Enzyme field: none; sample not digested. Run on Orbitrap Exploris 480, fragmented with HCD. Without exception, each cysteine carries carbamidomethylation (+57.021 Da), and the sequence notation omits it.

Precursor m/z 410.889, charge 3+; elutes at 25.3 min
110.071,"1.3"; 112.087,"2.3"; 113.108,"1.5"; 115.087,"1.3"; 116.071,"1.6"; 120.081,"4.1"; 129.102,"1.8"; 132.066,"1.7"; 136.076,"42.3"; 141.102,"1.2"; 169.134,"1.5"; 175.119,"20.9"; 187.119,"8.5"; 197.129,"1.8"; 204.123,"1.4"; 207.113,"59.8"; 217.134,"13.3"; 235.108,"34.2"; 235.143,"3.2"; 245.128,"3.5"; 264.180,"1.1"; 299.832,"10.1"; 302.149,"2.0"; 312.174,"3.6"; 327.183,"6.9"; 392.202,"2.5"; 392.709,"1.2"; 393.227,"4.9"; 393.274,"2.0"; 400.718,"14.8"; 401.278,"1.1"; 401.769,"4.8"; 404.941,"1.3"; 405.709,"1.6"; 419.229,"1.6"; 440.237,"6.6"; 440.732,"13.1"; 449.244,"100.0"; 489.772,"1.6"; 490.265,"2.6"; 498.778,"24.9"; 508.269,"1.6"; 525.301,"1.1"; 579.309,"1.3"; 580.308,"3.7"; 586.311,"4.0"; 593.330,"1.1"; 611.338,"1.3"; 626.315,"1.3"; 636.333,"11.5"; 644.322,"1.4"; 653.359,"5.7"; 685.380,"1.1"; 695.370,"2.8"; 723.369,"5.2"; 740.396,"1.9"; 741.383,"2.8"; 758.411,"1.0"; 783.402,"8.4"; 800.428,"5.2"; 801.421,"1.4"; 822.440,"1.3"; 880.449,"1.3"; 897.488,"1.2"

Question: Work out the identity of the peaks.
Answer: y1 (175.12), y2 (312.17), y4 (525.30), y6 (653.36), y6 2+ (327.18), y7 (800.43), y7 2+ (400.72), y8 (897.49), y8 2+ (449.24), y8 3+ (299.83), y9 2+ (498.78), y10 2+ (580.31), b2 (235.11), y4-NH3 (508.27), y5-NH3 (579.31), y6-NH3 (636.33), y7-NH3 (783.40), y7-NH3 2+ (392.20), y8-NH3 (880.45), y8-NH3 2+ (440.73), y9-NH3 2+ (490.27), a2 (207.11), internal VP-CO (169.13), internal VP (197.13), internal PF-CO (217.13), internal PF (245.13), internal PFG (302.15), internal PFGAGR (586.31), H immonium (110.07), R-NH3 immonium (112.09), F immonium (120.08), Y immonium (136.08)

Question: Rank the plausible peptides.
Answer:
  AYVPFGAGRHR	confident